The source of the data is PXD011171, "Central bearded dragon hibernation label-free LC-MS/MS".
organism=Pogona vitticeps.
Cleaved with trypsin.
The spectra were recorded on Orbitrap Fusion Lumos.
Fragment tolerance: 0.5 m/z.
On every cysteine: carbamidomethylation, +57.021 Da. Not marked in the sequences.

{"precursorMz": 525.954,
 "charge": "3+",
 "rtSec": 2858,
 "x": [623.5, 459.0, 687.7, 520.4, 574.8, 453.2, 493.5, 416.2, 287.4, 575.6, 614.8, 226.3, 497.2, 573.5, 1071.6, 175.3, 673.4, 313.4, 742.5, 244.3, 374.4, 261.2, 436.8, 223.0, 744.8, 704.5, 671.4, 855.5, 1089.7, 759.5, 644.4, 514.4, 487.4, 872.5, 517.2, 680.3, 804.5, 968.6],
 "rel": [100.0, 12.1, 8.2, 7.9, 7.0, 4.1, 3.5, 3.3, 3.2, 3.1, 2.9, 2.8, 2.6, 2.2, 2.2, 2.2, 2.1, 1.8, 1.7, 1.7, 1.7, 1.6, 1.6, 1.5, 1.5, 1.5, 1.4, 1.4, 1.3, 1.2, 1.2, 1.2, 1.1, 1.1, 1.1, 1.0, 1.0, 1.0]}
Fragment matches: y4 573.5 | y6 +AD 759.5 | y7 +L 872.5 | y9^2 +YI 574.8 | y10^3 +P 416.2 | y11^2 +K 687.7 | y11^3 459.0 | y12^3 +D 497.2 | y10^2 or b11^2 623.5
Likeliest peptide: SDKPYILADELRR
Chance of being right: 0.99
Alternative assignments: -
Modifications: none | Theoretical neutral mass: 1574.8417 Da | Bonds covered: 7 of 12 | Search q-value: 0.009 | Source protein: Alpha-actinin-2 isoform X1 (ACTN2, A0A6J0T6C4) | Organism: Pogona vitticeps | Observed mass: 1574.840 Da | Peptide ends: one end was not made by the enzyme | Order not shown by the fragments: Y5-I6, A8-D9, E10-R13